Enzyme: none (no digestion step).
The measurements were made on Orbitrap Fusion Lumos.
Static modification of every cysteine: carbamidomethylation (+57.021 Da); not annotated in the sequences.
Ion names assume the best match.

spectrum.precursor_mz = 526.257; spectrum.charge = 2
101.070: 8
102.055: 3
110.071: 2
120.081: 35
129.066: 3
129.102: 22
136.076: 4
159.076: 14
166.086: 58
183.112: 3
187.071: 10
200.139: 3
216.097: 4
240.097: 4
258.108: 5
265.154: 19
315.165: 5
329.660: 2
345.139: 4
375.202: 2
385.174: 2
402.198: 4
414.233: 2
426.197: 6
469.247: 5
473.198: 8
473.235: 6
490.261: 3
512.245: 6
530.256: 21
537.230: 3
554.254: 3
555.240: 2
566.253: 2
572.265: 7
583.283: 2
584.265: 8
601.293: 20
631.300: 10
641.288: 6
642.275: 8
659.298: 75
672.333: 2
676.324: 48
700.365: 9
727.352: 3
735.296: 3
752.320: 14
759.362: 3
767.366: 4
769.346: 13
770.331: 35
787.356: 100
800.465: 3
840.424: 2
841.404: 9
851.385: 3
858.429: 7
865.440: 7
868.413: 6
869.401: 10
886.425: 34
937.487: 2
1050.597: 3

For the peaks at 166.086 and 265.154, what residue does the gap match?
Subtraction gives 99.068, which matches the residue mass of valine (V) (99.068).

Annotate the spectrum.
y1	166.086
y2	265.154
y7	865.440
b2	187.071
b3	315.165
b4	402.198
b5	530.256
b6	659.298
b7	787.356
b8	886.425
y3-H2O	375.202
b4-NH3	385.174
b5-H2O	512.245
b6-H2O	641.288
b6-NH3	642.275
b7-H2O	769.346
b7-NH3	770.331
b8-H2O	868.413
b8-NH3	869.401
a2	159.076
a6	631.300
a7	759.362
a8	858.429
int(AK)	200.139
int(SQ)	216.097
int(QE-H2O)	240.097
int(QE)	258.108
int(SQE)	345.139
int(SQEQ)	473.198
int(KSQE)	473.235
immonium Q	101.070
immonium E	102.055
immonium F	120.081

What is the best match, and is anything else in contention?
DAKSQEQVF [almost certain]